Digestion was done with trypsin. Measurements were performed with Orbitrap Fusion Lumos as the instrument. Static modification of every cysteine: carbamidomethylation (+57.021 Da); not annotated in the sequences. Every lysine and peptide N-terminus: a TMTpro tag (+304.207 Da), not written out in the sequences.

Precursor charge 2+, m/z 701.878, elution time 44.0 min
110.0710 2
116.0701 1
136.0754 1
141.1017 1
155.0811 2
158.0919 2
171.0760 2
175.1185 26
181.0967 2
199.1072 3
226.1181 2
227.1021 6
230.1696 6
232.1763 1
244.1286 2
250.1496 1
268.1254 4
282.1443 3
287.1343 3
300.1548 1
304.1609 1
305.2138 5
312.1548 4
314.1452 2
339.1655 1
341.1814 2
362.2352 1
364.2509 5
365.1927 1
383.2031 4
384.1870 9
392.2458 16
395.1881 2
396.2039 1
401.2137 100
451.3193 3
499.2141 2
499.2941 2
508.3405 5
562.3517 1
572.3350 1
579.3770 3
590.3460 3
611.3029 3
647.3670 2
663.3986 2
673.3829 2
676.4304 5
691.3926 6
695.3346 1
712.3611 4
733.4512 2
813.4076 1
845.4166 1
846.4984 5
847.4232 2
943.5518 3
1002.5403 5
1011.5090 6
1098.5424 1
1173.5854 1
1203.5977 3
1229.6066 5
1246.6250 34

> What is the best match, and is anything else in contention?
SPTTPVDPER (near certain, 99%)

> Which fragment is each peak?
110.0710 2 ?
116.0701 1 ?
136.0754 1 ?
141.1017 1 ?
155.0811 2 ?
158.0919 2 y(1)-17
171.0760 2 ?
175.1185 26 y(1)
181.0967 2 int PT-18
199.1072 3 int PT
226.1181 2 ?
227.1021 6 int PE
230.1696 6 ?
232.1763 1 ?
244.1286 2 ?
250.1496 1 ?
268.1254 4 ?
282.1443 3 int PTT-18
287.1343 3 y(2)-17
300.1548 1 int PTT
304.1609 1 y(2)
305.2138 5 intact tag
312.1548 4 int PVD
314.1452 2 ?
339.1655 1 ?
341.1814 2 ?
362.2352 1 ?
364.2509 5 a(1)
365.1927 1 ?
383.2031 4 y(3)-18
384.1870 9 y(3)-17
392.2458 16 b(1)
395.1881 2 ?
396.2039 1 ?
401.2137 100 y(3)
451.3193 3 ?
499.2141 2 y(4)-17
499.2941 2 ?
508.3405 5 ?
562.3517 1 a(3)
572.3350 1 b(3)-18
579.3770 3 ?
590.3460 3 b(3)
611.3029 3 int PTTPVD
647.3670 2 ?
663.3986 2 a(4)
673.3829 2 b(4)-18
676.4304 5 ?
691.3926 6 b(4)
695.3346 1 y(6)-17
712.3611 4 y(6)
733.4512 2 ?
813.4076 1 y(7)
845.4166 1 ?
846.4984 5 ?
847.4232 2 ?
943.5518 3 ?
1002.5403 5 b(7)
1011.5090 6 y(9)
1098.5424 1 ?
1173.5854 1 ?
1203.5977 3 ?
1229.6066 5 ?
1246.6250 34 ?

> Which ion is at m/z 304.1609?
The peak at m/z 304.1609 is y(2): the last 2 residues (ER), charge 1+.

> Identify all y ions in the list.
y1, y2, y3, y6, y7 and y9.

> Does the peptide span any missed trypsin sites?
It has none.